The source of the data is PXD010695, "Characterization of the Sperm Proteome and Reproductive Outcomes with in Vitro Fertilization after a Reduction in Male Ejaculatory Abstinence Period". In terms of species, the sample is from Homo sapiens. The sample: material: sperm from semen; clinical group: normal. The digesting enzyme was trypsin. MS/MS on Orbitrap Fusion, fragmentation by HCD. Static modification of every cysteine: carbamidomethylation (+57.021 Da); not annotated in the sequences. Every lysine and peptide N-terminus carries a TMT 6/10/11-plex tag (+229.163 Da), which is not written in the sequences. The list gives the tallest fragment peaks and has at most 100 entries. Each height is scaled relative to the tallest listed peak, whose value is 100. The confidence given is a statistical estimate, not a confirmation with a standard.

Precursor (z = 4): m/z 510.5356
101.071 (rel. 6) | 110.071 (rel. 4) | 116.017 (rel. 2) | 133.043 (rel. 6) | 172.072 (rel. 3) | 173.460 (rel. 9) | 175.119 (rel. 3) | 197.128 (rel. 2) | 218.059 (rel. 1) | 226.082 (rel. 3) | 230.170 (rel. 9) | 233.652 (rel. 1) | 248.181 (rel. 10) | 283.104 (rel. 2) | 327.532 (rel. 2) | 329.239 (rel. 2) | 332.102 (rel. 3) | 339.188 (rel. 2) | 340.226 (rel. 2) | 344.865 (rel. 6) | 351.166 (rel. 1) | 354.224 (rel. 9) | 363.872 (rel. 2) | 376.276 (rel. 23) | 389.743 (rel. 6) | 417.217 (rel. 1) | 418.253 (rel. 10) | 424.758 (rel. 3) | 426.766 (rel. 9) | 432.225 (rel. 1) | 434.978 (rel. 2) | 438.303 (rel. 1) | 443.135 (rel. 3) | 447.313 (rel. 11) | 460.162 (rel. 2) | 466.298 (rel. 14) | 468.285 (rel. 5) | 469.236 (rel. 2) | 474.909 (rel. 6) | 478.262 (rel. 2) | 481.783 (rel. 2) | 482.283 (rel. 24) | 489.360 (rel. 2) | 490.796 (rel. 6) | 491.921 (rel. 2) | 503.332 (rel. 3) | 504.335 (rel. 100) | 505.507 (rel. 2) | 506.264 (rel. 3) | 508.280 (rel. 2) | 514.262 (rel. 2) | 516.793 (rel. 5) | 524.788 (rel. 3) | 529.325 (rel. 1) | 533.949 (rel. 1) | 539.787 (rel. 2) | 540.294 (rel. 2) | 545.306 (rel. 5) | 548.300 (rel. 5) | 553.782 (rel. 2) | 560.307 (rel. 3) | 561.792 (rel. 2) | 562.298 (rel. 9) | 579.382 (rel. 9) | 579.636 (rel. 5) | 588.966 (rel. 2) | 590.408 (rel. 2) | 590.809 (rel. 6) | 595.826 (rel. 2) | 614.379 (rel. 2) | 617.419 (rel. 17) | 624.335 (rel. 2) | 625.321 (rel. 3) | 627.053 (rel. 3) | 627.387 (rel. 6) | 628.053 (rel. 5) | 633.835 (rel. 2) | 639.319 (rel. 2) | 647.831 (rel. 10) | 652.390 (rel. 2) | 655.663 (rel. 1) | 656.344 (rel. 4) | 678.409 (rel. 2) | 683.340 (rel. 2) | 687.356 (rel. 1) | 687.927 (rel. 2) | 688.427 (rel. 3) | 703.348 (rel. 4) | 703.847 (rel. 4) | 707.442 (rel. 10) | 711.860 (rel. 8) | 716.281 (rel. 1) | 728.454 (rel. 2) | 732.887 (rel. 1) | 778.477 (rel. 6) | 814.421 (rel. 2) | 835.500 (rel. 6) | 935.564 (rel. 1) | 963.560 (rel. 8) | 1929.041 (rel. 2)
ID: VHIQAGQCGNQIGAK
Confidence: 50%
Close rivals: VHLQAGQCGNQIGAK (confidence 50%)
Leucine and isoleucine cannot be told apart here.
Assigned peaks for the leading candidate: 504.34 = y3, 482.28 = b7++, 376.28 = y1, 617.42 = y4, 466.30 = b2, 447.31 = y2, 647.83 = b10++, 707.44 = b4, 418.25 = b6++, 230.17 = cleaved tag, 354.22 = b4++, 579.38 = b3, 562.30 = b8++, 711.86 = b11++, 963.56 = b7, 389.74 = b5++, 133.04 = immonium C(cam), 835.50 = b6, 778.48 = b5, 101.07 = immonium Q, 590.81 = b9++, 110.07 = immonium H, 703.85 = b11-NH3++ iso1, 703.35 = b11-NH3++, 332.10 = internal CGN, 172.07 = internal GN, 329.24 = b1, 553.78 = b8-NH3++, 639.32 = b10-NH3++, 728.45 = y5-NH3, 460.16 = internal QCGN, 233.65 = b2++, 935.56 = a7, 218.06 = internal CG, 438.30 = a2